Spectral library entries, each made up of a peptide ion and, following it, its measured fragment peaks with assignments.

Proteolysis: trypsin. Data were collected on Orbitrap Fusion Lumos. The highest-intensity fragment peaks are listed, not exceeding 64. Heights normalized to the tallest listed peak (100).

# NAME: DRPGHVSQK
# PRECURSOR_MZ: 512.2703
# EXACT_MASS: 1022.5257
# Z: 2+
#Peak m/z,abundance %,Ion
122.537,2,
129.102,12,y1-H2O+
130.086,6,y1-NH3+
142.525,3,
147.112,7,y1+
151.807,3,
180.304,4,
190.913,3,
222.551,3,
255.109,8,b2-NH3+
257.161,5,y2-H2O+
258.146,8,y2-NH3+
265.007,3,
268.140,4,
272.135,7,b2+
275.173,4,y2+
282.136,5,b5++
331.671,4,b6++
362.203,12,y3+
366.183,5,b7-H2O++
374.696,4,
375.187,10,b7++
430.211,7,b8-H2O++
439.214,5,b8++
446.247,6,y8-NH3++
454.757,13,y8++
455.253,7,
503.265,7,prec-H2O++
503.758,9,prec-NH3++
563.271,10,b5+
634.341,10,a6+
662.338,15,b6+
683.788,4,
749.368,9,b7+
752.408,6,y7+
877.425,11,b8+
895.441,5,
1023.528,100,prec+
Assignment confidence: confident